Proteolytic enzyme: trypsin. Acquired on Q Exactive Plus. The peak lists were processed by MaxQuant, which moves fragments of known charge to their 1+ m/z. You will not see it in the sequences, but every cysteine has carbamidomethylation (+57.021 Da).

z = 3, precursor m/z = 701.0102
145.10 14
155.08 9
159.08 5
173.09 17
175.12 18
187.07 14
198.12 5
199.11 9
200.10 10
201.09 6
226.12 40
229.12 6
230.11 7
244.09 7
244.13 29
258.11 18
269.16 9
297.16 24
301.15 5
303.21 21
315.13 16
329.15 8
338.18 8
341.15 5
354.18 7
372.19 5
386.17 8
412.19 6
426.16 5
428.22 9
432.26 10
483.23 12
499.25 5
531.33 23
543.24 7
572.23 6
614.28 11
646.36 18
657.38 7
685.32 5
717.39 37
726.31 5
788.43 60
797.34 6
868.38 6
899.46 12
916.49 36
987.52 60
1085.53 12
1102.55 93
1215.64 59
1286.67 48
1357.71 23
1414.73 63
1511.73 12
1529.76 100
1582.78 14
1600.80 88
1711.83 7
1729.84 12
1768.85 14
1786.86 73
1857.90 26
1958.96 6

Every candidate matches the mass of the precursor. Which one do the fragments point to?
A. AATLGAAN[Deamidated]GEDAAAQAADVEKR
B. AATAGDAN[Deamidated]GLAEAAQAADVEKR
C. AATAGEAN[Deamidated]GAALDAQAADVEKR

C (AATAGEAN[Deamidated]GAALDAQAADVEKR). Matches among the b and y ions: 12 for A, 15 for B and 22 for C.

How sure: confident
Peak identities: AT-CO internal 145.10; AT-H2O internal 155.08; GE-CO internal 159.08; AT internal 173.09; y1 175.12; GE internal 187.07; AQ internal 200.10; EA internal 201.09; b3-H2O 226.12; LD internal 229.12; TAG internal 230.11; AN[Deamidated]G internal 244.09; b3 244.13; AGE internal 258.11; b4-H2O 297.16; ATAG internal 301.15; y2 303.21; DAQ internal 315.13; AGEA internal 329.15; b5-H2O 354.18; b5 372.19; DAQA internal 386.17; LDAQ internal 428.22; y3 432.26; b6-H2O 483.23; y4 531.33; y5 646.36; y6 717.39; b9-H2O 726.31; y7 788.43; b10-H2O 797.34; b11-H2O 868.38; y8-NH3 899.46; y8 916.49; y9 987.52; y10-NH3 1085.53; y10 1102.55; y11 1215.64; y12 1286.67; y13 1357.71; y14 1414.73; y15 1529.76; y16-H2O 1582.78; y16 1600.80; y17-H2O 1711.83; y17 1729.84; y18-H2O 1768.85; y18 1786.86; y19 1857.90; y20 1958.96